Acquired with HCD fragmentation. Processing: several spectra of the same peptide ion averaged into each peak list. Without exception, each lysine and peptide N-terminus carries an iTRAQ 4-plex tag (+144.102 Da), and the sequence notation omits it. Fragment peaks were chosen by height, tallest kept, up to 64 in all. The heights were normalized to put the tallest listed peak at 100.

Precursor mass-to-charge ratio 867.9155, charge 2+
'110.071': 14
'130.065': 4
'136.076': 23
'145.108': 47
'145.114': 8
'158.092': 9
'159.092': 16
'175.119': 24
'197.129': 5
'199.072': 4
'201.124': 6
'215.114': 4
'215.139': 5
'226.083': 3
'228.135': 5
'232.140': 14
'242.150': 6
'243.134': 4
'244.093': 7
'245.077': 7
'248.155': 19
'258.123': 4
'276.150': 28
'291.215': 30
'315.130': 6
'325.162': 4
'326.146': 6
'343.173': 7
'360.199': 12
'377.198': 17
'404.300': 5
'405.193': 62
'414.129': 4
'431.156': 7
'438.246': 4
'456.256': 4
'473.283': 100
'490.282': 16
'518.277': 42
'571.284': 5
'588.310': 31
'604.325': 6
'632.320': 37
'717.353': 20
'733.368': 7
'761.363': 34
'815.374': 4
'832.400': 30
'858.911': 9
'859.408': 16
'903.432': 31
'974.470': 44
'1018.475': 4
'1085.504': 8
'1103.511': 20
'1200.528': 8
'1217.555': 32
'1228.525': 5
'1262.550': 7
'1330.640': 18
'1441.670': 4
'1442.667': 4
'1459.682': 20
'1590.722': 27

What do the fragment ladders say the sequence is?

For precursor m/z 867.9155 and charge 2+: neutral mass 1733.816 Da.

We read the y series from the C-terminus, starting from water plus a proton (19.018):
y1 175.119: +156.101 = R
y2 232.140: +57.021 = G
y3 360.199: +128.059 = Q
y4 473.283: +113.084 = L/I
y5 588.310: +115.027 = D
y6 717.353: +129.043 = E
y7 903.432: +186.079 = W
y8 974.470: +71.038 = A
y9 1103.511: +129.041 = E
y10 1217.555: +114.044 = N
y11 1330.640: +113.085 = L/I
y12 1459.682: +129.042 = E
MH+ exceeds the last y ion by 275.14, corresponding to M with the terminal +144.10

Reading from the N-terminal end, the b series starts at a proton (1.007):
b1 276.150: +275.143 = M with the terminal +144.10
b2 405.193: +129.043 = E
b3 518.277: +113.084 = L/I
b4 632.320: +114.043 = N
b5 761.363: +129.043 = E
b6 832.400: +71.037 = A
b7 1018.475: +186.075 = W
b9 1262.550: +244.075 = tentatively D + E, or M(+15.99) + P, order unknown

The match is MELNEAWEDLQGR (calculated mass 1733.816 Da). The ladders do not distinguish L from I.

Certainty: almost certain, 99%
Peak identities:
m/z 175.12: y1
m/z 232.14: y2
m/z 360.20: y3
m/z 473.28: y4
m/z 588.31: y5
m/z 717.35: y6
m/z 903.43: y7
m/z 974.47: y8
m/z 1103.51: y9
m/z 1217.56: y10
m/z 1330.64: y11
m/z 1459.68: y12
m/z 276.15: b1
m/z 405.19: b2
m/z 518.28: b3
m/z 632.32: b4
m/z 761.36: b5
m/z 832.40: b6
m/z 1018.48: b7
m/z 1262.55: b9
m/z 158.09: y1-NH3
m/z 215.11: y2-NH3
m/z 343.17: y3-NH3
m/z 456.26: y4-NH3
m/z 571.28: y5-NH3
m/z 1085.50: y9-H2O
m/z 1200.53: y10-NH3
m/z 1441.67: y12-H2O
m/z 1442.67: y12-NH3
m/z 815.37: b6-NH3
m/z 248.16: a1
m/z 377.20: a2
m/z 490.28: a3
m/z 604.33: a4
m/z 733.37: a5
m/z 858.91: parent-H2O(2+)
m/z 859.41: parent-NH3(2+)
m/z 215.14: int EL-CO
m/z 226.08: int NE-H2O
m/z 228.14: int LN
m/z 242.15: int LQ
m/z 243.13: int EL
m/z 244.09: int NE
m/z 245.08: int ED
m/z 258.12: int AW
m/z 315.13: int NEA
m/z 431.16: int WED
m/z 159.09: immonium W
m/z 145.11: tag ion